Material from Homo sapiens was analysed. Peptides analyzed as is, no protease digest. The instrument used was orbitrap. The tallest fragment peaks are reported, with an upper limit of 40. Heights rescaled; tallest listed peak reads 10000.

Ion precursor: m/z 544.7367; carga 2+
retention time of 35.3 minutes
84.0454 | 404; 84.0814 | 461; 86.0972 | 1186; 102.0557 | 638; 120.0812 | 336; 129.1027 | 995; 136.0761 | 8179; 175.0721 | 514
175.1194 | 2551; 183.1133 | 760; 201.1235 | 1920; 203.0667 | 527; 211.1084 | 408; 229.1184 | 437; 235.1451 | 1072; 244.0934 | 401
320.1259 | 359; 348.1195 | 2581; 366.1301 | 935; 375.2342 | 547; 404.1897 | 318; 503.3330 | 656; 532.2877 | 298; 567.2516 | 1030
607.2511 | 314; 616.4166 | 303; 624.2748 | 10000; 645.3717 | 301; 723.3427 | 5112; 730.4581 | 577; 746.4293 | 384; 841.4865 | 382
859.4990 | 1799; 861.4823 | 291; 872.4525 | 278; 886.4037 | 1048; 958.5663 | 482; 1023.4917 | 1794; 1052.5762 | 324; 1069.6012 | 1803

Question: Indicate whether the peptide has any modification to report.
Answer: None to report.

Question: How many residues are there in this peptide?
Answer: A total of 9 residues.

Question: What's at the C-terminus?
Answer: Arginine (R)

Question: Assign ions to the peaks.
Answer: y1 +R 175.12 | y3 +ND 404.19 | y4 +Y 567.25 | y5 +G 624.27 | y6 +V 723.34 | y7 +Y 886.40 | b2 +DS 203.07 | b3 +Y 366.13 | y5-NH3 607.25 | b3-H2O 348.12 | a2 175.07 | immonium Y 136.08

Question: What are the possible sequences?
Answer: DSYVGYNDR (firm, 99%)

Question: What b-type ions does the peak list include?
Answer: b2 and b3.

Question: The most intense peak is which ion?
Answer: The ion at m/z 624.2748 is y5, corresponding to the last 5 residues (GYNDR), charge 1+.

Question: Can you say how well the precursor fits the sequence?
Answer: We calculate m/z 544.7358, so the error is +1.6 ppm.

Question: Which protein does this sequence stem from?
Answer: Probable ribonuclease ZC3H12C (ZC3H12C, Q9C0D7), residues 638 to 646.